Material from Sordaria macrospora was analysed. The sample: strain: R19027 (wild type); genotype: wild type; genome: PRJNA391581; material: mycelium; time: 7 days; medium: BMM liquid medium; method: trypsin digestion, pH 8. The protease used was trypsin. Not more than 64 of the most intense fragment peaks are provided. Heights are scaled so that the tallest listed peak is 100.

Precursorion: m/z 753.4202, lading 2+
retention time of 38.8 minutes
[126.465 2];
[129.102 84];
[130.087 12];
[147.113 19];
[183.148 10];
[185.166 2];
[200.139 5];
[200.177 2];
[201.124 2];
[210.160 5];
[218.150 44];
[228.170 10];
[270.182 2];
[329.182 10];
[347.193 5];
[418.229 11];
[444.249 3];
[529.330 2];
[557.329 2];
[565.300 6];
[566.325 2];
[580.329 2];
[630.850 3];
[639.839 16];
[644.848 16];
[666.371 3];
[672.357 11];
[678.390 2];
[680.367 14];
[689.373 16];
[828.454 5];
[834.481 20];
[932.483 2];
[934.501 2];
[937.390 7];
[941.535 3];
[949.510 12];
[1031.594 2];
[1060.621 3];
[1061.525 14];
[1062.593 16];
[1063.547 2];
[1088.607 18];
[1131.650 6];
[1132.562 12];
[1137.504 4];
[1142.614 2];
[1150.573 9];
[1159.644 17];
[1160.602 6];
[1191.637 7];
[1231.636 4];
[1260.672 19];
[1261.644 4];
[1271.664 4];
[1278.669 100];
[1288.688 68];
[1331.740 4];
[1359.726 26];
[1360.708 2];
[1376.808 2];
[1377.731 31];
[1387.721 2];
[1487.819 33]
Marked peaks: y1 +K at 147.113; y2 +A at 218.150; y3 +E at 347.193; y4 +A at 418.229; y5 +F at 565.300; y7 +RL at 834.481; y8 +D at 949.510; y9 +I at 1062.593; y10 +E at 1191.637; y11 +S at 1278.669; y11^2 at 639.839; y12 +V at 1377.731; y12^2 at 689.373; b2 +KV at 228.170; b4 +SE at 444.249; b5 +I at 557.329; b6 +D at 672.357; b7 +R at 828.454; b8 +L at 941.535; b9 +F at 1088.607; b10 +A at 1159.644; b10^2 at 580.329; b11 +E at 1288.688; b11^2 at 644.848; b12 +A at 1359.726; b12^2 at 680.367; y1-H2O at 129.102; y1-NH3 at 130.087; y2-H2O at 200.139; y2-NH3 at 201.124; y3-H2O at 329.182; y8-NH3 at 932.483; y11-NH3 at 1261.644; y12-NH3 at 1360.708; b2-H2O at 210.160; b10-NH3 at 1142.614; b11-NH3 at 1271.664; a2 at 200.177; a5 at 529.330; a9 at 1060.621; a10 at 1131.650; a12 at 1331.740
Peptide: KVSEIDRLFAEAK 0.99
Formula: C67H112N18O21
Precursor error: +0.6 ppm
Intensity explained: 82%
Protein: Putative tetrahydroxynaphthalene reductase (teh, A7DWM4)
Location: 75-87
Taxon: Sordaria macrospora
Precursor neutral mass: 1504.826 Da
Residues whose order the peaks leave open: none